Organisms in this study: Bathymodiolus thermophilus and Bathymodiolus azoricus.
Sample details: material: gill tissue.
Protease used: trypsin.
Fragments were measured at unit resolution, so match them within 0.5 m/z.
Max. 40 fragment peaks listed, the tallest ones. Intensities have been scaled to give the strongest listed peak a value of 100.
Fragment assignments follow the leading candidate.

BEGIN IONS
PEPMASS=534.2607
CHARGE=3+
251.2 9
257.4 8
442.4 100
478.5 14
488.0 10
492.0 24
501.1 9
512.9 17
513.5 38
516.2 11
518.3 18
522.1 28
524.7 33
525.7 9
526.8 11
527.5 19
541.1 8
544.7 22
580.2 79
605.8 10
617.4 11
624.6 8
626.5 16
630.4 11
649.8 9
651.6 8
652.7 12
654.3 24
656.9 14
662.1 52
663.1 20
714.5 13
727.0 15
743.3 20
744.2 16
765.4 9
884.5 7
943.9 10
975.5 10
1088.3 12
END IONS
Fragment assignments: 442.4 y4, 513.5 y5 +A, 626.5 y6 +I, 662.1 y11^2+, 743.3 y12^2+ +Y, 975.5 b7, 544.7 b8^2+ +I, 580.2 b9^2+ +A, 251.2 a2
Peptide: DYFEEYQIAPAVR 90%
Modified residues: none | Bond coverage: 5 of 12 | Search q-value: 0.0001 | Neutral mass: 1599.760 Da | Order taken from the database: F3-Q7, P10-R13